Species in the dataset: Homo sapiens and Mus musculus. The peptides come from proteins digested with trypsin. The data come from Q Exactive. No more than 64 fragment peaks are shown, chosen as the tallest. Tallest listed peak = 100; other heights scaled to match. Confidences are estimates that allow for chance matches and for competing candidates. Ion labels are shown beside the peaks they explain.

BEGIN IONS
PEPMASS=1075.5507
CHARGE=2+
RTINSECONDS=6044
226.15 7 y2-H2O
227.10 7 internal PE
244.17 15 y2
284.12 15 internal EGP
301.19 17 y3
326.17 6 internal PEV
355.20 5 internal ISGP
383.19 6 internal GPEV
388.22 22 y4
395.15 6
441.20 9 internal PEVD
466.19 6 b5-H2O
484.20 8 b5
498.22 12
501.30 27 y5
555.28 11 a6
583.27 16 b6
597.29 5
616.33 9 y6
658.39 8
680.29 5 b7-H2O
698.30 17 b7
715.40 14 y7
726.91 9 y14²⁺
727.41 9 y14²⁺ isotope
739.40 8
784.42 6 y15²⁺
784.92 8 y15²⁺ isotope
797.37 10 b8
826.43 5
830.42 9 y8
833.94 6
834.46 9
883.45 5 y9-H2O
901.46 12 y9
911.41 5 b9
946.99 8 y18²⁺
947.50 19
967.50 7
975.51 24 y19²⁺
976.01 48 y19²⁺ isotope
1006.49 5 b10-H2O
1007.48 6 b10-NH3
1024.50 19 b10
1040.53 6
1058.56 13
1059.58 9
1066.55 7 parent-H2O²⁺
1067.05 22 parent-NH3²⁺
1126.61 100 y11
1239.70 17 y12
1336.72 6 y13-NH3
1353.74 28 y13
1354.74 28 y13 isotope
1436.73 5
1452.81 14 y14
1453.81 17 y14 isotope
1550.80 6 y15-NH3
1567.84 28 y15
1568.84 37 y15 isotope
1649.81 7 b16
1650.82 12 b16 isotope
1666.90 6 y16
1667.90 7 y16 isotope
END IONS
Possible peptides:
#1 AEGPEVDVNLPKADVDISGPK 0.99
Modifications: none
Formula: C93H152N24O34
Precursor mass error: -1.6 ppm
Protein: Neuroblast differentiation-associated protein AHNAK (AHNAK, Q09666)
Species: Homo sapiens
Measured neutral mass: 2149.087 Da